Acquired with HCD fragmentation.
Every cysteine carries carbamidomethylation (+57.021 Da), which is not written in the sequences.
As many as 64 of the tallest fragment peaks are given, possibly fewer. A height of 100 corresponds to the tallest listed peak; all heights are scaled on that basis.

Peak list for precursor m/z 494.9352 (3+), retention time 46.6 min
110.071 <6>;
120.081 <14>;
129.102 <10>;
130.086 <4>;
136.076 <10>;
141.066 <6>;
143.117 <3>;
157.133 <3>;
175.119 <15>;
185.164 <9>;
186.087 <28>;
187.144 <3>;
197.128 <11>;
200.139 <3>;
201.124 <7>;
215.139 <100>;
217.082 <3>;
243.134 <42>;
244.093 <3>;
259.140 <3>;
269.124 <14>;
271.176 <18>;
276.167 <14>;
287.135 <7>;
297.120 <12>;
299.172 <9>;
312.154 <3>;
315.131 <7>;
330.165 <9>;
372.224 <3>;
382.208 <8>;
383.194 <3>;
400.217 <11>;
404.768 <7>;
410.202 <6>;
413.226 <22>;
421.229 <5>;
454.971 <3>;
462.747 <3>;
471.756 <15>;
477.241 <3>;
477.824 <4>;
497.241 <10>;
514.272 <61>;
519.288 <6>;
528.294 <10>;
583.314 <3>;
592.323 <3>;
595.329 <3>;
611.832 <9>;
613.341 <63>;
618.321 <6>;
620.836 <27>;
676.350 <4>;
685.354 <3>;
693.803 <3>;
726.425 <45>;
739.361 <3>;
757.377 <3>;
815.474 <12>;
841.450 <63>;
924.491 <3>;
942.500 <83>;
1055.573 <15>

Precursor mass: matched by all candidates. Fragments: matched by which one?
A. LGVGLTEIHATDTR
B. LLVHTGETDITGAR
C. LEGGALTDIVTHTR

Answer: C (LEGGALTDIVTHTR). The counts of b and y ions that match are 3 for A, 2 for B and 17 for C.

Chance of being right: 99%
Fragment annotation: immonium H 110.071, y1+ 175.119, internal GGA 186.087, internal VT 201.124, a2+ 215.139, internal TD 217.082, b2+ 243.134, internal EGG 244.093, y2-NH3+ 259.140, y2+ 276.167, internal GGAL 299.172, internal LTD-H2O 312.154, internal EGGA 315.131, internal LTD 330.165, b5-H2O+ 410.202, y3+ 413.226, y7++ 421.229, y8-H2O++ 462.747, y8++ 471.756, y4-NH3+ 497.241, y4+ 514.272, y9-H2O++ 519.288, y9++ 528.294, y11-H2O++ 583.314, y11++ 592.323, y5-H2O+ 595.329, y12-H2O++ 611.832, y5+ 613.341, y12++ 620.836, y13-H2O++ 676.350, y13++ 685.354, y6+ 726.425, b8-H2O+ 739.361, b8+ 757.377, y7+ 841.450, y8-H2O+ 924.491, y8+ 942.500, y9+ 1055.573